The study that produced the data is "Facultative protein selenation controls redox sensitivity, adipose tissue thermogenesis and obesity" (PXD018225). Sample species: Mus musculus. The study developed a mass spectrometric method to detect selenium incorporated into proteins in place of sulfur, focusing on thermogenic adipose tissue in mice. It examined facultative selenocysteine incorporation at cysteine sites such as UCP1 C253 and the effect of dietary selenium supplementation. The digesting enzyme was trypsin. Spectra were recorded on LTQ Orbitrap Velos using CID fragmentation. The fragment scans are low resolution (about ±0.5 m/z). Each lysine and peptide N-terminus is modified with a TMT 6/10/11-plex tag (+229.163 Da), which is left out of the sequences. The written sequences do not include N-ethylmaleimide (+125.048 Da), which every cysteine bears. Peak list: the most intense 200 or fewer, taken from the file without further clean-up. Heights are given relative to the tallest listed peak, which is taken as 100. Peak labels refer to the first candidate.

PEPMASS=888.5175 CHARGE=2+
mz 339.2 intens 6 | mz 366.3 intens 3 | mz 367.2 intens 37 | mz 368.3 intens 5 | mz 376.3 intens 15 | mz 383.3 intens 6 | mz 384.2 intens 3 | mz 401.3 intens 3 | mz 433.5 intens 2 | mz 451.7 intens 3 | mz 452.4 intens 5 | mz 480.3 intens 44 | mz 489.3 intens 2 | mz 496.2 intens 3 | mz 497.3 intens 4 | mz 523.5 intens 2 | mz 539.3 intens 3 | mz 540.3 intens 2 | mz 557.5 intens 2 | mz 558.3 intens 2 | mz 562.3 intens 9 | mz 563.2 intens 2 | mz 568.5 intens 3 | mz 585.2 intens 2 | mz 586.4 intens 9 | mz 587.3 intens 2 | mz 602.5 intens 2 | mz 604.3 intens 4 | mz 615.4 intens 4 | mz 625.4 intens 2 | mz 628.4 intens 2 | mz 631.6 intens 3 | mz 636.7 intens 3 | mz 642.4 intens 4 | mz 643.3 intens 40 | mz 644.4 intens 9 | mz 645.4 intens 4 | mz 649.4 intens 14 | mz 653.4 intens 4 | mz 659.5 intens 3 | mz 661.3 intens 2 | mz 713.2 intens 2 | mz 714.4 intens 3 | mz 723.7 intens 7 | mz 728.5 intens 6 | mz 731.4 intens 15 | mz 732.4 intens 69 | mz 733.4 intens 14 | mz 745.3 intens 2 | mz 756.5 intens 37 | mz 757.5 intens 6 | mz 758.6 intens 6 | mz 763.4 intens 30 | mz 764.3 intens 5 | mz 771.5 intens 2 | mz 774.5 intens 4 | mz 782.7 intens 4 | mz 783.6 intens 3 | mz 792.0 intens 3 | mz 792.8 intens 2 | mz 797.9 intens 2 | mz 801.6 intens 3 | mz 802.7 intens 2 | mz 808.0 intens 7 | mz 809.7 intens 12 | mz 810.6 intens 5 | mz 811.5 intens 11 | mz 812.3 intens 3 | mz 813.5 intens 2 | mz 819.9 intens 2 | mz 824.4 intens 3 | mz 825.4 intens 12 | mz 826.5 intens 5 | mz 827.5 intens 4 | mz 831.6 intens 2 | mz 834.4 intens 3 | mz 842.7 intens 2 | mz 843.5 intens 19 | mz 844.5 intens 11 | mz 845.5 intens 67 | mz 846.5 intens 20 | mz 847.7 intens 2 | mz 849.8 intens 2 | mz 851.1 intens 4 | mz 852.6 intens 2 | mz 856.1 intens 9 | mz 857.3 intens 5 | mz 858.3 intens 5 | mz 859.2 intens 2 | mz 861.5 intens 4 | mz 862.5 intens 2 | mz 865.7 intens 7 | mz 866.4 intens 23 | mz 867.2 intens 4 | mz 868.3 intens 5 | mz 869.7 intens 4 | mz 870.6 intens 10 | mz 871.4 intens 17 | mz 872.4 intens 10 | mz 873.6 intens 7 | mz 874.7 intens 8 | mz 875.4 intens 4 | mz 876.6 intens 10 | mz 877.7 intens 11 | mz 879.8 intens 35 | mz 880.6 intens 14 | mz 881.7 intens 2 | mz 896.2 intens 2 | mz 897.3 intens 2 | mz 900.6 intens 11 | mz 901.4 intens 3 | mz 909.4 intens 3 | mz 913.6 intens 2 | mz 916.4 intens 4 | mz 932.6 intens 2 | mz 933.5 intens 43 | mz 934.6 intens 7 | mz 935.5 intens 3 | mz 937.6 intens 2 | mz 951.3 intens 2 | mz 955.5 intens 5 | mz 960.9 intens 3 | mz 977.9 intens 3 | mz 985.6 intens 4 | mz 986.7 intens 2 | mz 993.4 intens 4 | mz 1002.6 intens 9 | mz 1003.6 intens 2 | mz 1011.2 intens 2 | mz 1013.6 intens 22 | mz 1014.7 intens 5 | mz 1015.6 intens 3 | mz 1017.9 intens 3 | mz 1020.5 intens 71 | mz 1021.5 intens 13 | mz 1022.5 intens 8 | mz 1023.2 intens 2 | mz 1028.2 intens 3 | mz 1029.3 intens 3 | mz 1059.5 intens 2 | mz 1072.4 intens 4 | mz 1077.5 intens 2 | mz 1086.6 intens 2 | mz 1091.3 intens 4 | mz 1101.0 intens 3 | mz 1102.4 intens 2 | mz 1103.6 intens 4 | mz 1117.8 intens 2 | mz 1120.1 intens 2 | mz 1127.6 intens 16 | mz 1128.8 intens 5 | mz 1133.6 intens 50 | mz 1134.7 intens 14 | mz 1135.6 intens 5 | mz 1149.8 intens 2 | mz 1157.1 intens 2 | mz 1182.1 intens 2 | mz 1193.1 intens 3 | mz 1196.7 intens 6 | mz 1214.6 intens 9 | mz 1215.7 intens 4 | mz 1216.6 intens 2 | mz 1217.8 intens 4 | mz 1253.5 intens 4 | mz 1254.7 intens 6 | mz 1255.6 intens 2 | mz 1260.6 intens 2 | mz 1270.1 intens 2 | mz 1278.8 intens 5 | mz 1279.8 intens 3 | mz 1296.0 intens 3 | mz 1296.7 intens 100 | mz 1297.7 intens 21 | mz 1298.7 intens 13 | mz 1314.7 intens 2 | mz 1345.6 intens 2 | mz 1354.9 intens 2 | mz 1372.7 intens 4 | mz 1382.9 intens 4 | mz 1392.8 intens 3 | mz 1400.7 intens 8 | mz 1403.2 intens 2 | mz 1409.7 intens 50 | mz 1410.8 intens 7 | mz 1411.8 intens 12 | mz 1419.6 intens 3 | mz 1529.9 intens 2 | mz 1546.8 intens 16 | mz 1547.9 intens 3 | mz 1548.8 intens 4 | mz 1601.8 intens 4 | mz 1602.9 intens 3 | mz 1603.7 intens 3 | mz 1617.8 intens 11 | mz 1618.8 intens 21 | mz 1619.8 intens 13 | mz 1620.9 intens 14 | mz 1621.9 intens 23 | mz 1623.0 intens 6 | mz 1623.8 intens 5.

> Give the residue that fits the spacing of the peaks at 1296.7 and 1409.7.
The gap comes to 113.0. The residue that fits is leucine or isoleucine (L/I), residue mass 113.1.

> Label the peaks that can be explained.
376.3: y1
562.3: y2
649.4: y3
763.4: y4
876.6: y5
933.5: y6
1020.5: y7
1133.6: y8
1296.7: y9
1409.7: y10
367.2: b1
480.3: b2
643.3: b3
756.5: b4
843.5: b5
900.6: b6
1013.6: b7
1127.6: b8
1214.6: b9
1400.7: b10
1002.6: y7-H2O
1392.8: y10-NH3
625.4: b3-H2O
825.4: b5-H2O
1196.7: b9-H2O
339.2: a1
615.4: a3
728.5: a4
879.8: p-H2O++
368.3: b1 iso1
563.2: y2 iso1
644.4: b3 iso1
757.5: b4 iso1
764.3: y4 iso1
826.5: b5-H2O iso1
844.5: b5 iso1
934.6: y6 iso1
1014.7: b7 iso1
1021.5: y7 iso1
1128.8: b8 iso1
1134.7: y8 iso1
1215.7: b9 iso1
1297.7: y9 iso1
1410.8: y10 iso1

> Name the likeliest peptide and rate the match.
HIYLSGINSWK
Assignment confidence: confident

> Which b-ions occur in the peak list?
b1, b2, b3, b4, b5, b6, b7, b8, b9 and b10.

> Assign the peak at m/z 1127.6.
The peak at m/z 1127.6 is b8: the first 8 residues (HIYLSGIN), charge 1+.